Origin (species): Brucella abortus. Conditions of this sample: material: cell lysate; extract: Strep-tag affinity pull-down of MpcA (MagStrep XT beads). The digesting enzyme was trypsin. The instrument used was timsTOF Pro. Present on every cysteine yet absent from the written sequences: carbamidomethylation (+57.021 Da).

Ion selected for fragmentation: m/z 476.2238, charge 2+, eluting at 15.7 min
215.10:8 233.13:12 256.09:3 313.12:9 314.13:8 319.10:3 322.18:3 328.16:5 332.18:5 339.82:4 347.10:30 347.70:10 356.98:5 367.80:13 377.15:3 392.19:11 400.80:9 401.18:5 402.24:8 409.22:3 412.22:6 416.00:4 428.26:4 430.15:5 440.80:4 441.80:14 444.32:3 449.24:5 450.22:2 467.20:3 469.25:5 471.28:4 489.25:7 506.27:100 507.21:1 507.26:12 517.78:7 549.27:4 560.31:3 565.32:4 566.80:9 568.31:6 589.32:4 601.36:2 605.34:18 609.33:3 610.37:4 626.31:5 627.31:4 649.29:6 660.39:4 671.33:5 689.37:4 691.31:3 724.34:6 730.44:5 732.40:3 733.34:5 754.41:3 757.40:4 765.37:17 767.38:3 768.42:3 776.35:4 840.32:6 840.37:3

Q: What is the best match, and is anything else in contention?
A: GECVPYAR
Match probability: 99%
Alternatives: none close

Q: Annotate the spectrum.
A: 409.22 y3+ | 506.27 y4+ | 605.34 y5+ | 765.37 y6+ | 347.10 b3+ | 392.19 y3-NH3+ | 489.25 y4-NH3+

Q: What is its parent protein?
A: Dipeptide epimerase (BruAb1_1023, Q57DB1), residues 44 to 51.

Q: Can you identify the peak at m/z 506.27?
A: The ion y4+ accounts for m/z 506.27: the last 4 residues (PYAR), charge 1+.